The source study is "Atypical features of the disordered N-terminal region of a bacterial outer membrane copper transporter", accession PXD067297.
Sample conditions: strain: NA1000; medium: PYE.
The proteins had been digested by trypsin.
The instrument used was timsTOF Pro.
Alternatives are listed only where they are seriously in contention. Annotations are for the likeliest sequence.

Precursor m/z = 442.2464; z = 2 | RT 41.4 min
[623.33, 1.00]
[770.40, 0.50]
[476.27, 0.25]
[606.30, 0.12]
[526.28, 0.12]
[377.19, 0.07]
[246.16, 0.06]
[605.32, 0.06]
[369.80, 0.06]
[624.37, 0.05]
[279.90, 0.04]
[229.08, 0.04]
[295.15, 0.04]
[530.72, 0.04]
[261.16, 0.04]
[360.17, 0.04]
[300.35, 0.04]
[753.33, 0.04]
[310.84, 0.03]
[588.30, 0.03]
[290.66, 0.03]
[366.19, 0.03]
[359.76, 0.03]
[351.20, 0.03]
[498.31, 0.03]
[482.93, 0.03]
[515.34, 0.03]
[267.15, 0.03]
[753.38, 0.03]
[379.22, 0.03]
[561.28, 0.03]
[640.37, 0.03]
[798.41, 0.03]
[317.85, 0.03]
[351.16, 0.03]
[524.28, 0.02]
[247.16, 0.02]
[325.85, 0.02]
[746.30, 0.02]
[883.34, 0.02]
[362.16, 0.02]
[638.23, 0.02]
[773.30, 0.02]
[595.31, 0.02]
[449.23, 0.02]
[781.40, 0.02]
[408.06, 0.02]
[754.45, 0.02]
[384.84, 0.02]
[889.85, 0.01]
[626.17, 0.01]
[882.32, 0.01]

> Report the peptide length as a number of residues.
The peptide has 7 residues.

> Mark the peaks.
ion	m/z
y_2	246.16
y_3	377.19
y_4	476.27
y_5	623.33
y_6	770.40
b_2	261.16
y_3-NH3	360.17
y_5-NH3	606.30
y_6-NH3	753.38
int(FF-CO)	267.15
int(FF)	295.15

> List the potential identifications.
IFFVMAR 0.99

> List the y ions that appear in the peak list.
y2, y3, y4, y5 and y6.